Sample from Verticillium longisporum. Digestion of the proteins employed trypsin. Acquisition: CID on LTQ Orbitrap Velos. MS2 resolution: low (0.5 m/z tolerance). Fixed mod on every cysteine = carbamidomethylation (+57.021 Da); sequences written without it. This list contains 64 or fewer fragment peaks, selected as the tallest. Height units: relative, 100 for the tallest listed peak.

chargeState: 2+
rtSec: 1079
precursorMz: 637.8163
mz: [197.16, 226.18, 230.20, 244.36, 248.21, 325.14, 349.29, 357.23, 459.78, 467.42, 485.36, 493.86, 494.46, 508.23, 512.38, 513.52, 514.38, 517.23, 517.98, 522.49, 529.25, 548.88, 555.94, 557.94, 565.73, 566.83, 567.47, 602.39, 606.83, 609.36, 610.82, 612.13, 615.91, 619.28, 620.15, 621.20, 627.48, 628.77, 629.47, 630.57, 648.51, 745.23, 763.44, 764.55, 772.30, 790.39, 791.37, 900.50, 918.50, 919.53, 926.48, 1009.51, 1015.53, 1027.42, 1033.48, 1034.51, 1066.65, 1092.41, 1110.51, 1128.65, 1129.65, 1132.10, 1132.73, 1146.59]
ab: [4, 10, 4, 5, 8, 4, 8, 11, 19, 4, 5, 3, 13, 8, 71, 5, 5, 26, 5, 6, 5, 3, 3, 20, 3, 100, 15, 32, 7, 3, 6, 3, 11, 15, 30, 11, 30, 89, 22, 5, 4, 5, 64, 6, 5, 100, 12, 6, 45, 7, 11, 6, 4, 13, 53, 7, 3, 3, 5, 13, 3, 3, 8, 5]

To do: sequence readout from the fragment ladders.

The precursor is at m/z 637.8163, its charge is 2+, and its neutral mass is 1273.618 Da.

From a start of water plus a proton (19.018), the y ions read from the C-terminal end:
y2 248.21: +229.19 = possibly D + N, or K/Q + T
y3 349.29: +101.08 = T
y4 512.38: +163.09 = Y
y5 627.48: +115.10 = D
y6 790.39: +162.91 = Y
y7 918.50: +128.11 = K/Q
y8 1033.48: +114.98 = D
y9 1132.73: +99.25 = V
The whole peptide (MH+) lies 141.90 above the last y ion, matching a gap consistent with A + A

The b series goes from the N-terminus, and its starting value is a proton (1.007):
b(n) 357.23: +356.22 = a gap, left open
b(n) 485.36: +128.13 = K/Q
b(n) 648.51: +163.15 = Y
b(n) 763.44: +114.93 = D
b(n) 926.48: +163.04 = Y
b(n) 1027.42: +100.94 = T
b(n) 1128.65: +101.23 = T
What remains between the final b ion and the whole peptide (MH+, less water)? 127.96 = K/Q

These steps get as far as <141.90>VD(K/Q)YDYTT(K/Q), leaving the gaps open.

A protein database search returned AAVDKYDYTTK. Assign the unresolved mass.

AA accounts for the 141.90 gap (calc. 142.074).
The whole peptide comes to 1273.619 Da, against 1273.618 measured.

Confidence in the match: confident, 99%
Fragment assignments: y2 248.21, y3 349.29, y4 512.38, y5 627.48, y6 790.39, y7 918.50, y7 2+ 459.78, y8 1033.48, y8 2+ 517.23, y9 1132.73, y9 2+ 566.83, y10 2+ 602.39, b4 357.23, b5 485.36, b6 648.51, b7 763.44, b8 926.48, b9 1027.42, b10 1128.65, y2-H2O 230.20, y5-H2O 609.36, y7-H2O 900.50, y8-H2O 1015.53, y9-H2O 2+ 557.94, b5-H2O 467.42, b9-H2O 1009.51, b10-H2O 1110.51, precursor-H2O 2+ 628.77, y4 M+1 513.52, b7 M+1 764.55, y6 M+1 791.37, y7 M+1 919.53, y8 M+1 1034.51, b10 M+1 1129.65